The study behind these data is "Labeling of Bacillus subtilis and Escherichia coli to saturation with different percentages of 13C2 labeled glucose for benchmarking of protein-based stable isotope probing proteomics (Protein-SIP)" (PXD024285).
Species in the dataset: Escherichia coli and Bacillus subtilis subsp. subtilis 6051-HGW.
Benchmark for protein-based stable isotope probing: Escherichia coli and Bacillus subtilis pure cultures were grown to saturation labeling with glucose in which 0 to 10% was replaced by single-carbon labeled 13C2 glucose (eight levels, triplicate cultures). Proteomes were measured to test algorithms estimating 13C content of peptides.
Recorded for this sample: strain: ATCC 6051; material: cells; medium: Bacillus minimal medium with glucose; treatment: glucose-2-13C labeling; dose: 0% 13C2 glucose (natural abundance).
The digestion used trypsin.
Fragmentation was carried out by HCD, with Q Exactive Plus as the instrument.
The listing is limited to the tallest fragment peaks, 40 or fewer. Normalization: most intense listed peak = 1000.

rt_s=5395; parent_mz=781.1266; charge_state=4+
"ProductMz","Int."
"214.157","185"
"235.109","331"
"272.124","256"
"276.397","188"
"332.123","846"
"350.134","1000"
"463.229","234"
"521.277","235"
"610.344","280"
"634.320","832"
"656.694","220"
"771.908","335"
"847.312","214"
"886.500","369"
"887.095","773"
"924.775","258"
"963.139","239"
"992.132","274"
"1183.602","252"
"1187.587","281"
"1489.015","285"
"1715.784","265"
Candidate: FSDLGVDVKEDDTMDITGHGAGNLIC(cam)TLK (0.60)
Neutral mass: 3120.477 Da
Assignments: 521.277 (y4) | 1183.602 (y11) | 887.095 (y25^3) | 924.775 (y26^3) | 963.139 (y27^3) | 992.132 (y28^3) | 235.109 (b2) | 350.134 (b3) | 332.123 (b3-18) | 272.124 (int(GVD))